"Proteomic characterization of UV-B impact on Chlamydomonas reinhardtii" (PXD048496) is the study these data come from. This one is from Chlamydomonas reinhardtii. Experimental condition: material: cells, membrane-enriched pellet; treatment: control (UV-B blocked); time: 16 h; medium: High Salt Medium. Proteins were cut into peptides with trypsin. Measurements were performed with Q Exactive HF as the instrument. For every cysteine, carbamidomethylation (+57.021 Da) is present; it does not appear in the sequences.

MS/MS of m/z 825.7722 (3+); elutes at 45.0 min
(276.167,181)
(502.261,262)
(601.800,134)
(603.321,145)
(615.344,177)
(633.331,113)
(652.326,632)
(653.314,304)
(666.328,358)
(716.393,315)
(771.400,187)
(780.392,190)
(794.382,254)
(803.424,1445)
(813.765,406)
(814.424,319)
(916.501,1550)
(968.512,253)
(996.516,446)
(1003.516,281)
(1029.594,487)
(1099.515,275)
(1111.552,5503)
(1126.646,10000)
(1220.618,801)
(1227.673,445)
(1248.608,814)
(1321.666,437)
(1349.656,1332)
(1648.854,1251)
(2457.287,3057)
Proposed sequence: FSNPRPSPIDHTPLLSTLPETR (99%)
Theoretical neutral mass: 2474.2918 Da; Bond coverage: 11 of 21; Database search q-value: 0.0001; Taxon: Chlamydomonas reinhardtii; Precursor neutral mass: 2474.295 Da; Order not shown by the fragments: F1-I9, P19-E20, T21-R22
Peak labels: y2 at 276.167, y4 at 502.261, y5 at 615.344, b12-H2O(2+) at 666.328, y6 at 716.393, b14-H2O(2+) at 771.400, b14(2+) at 780.392, y7 at 803.424, y8 at 916.501, b9 at 996.516, y9 at 1029.594, b10 at 1111.552, y10 at 1126.646, a11 at 1220.618, b11 at 1248.608, a12 at 1321.666, b12 at 1349.656